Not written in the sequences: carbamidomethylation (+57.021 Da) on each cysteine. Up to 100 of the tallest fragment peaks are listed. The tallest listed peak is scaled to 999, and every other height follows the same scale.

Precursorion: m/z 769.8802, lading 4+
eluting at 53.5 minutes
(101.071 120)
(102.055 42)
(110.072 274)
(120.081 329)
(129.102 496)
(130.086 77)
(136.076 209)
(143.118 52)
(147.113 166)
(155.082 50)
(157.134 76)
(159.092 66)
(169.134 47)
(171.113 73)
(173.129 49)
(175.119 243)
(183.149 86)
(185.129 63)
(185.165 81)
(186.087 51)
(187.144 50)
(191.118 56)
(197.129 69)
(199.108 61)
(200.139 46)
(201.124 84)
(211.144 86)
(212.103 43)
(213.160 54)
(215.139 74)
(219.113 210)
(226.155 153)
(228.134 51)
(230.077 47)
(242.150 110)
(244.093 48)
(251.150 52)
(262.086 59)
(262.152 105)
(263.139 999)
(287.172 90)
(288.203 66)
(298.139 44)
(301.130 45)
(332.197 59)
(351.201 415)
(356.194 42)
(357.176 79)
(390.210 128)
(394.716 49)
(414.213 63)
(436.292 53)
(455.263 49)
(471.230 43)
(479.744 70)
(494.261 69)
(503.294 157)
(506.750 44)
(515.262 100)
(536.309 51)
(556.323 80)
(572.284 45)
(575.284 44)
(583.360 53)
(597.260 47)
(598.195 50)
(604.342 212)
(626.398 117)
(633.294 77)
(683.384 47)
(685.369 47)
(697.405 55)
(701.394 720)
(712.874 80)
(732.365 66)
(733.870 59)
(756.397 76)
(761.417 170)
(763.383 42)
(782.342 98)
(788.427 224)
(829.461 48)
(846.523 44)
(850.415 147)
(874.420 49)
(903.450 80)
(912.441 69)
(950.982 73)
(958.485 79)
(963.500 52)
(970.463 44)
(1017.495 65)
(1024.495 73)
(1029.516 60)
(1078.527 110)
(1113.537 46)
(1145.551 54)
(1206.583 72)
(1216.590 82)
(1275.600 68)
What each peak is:
| m/z | ion |
|---|---|
| 175.12 | y1 |
| 262.15 | y2 |
| 390.21 | y3 |
| 503.29 | y4 |
| 604.34 | y5 |
| 701.39 | y6 |
| 351.20 | y6^2 |
| 788.43 | y7 |
| 394.72 | y7^2 |
| 903.45 | y8 |
| 1017.50 | y9 |
| 1145.55 | y10 |
| 1216.59 | y11 |
| 733.87 | y13^2 |
| 950.98 | y17^2 |
| 1024.50 | y18^2 |
| 226.16 | b2 |
| 436.29 | b4 |
| 583.36 | b5 |
| 697.41 | b6 |
| 958.49 | b8 |
| 479.74 | b8^2 |
| 1029.52 | b9 |
| 515.26 | b9^2 |
| 874.42 | b15^2 |
| 683.38 | y6-H2O |
| 414.21 | b7-NH3^2 |
| 471.23 | b8-NH3^2 |
| 506.75 | b9-NH3^2 |
| 1078.53 | b19-H2O^2 |
| 157.13 | int. AL-CO |
| 171.11 | int. PT-CO |
| 183.15 | int. PL-CO |
| 185.13 | int. AL |
| 186.09 | int. NA |
| 187.14 | int. TL-CO |
| 197.13 | int. TL-H2O |
| 199.11 | int. PT |
| 211.14 | int. PL |
| 215.14 | int. TL |
| 230.08 | int. ND |
| 242.15 | int. LQ |
| 251.15 | int. HI |
| 262.09 | int. NM[+15.9949] |
| 301.13 | int. YH |
| 455.26 | int. PPLF |
| 101.07 | imm(Q) |
| 110.07 | imm(H) |
| 120.08 | imm(F) |
| 136.08 | imm(Y) |
Top hit: KPPLFNM[+15.9949]NAM[+15.9949]SALYHIAQNDSPTLQSR (secure, 99%)
Chemical formula: C133H210N38O42S2 | Calculated mass: 3075.4906 Da | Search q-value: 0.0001 | Protein: Serine/threonine-protein kinase TAO3 (Taok3, Q8BYC6) | Observed mass: 3075.492 Da | Residues the ladder does not order: K1-P2, P3-L4, M7-N8, S11-Y14

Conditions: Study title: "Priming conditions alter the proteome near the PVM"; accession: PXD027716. Organism(s): Mus musculus. Sample conditions: strain: T. gondii ME49 expressing GFP and luciferase; material: bone marrow-derived dendritic cells; treatment: Toxoplasma gondii infection; time: 2 h post-infection. Peptides were generated by digestion with trypsin. Measured on Q Exactive HF (HCD).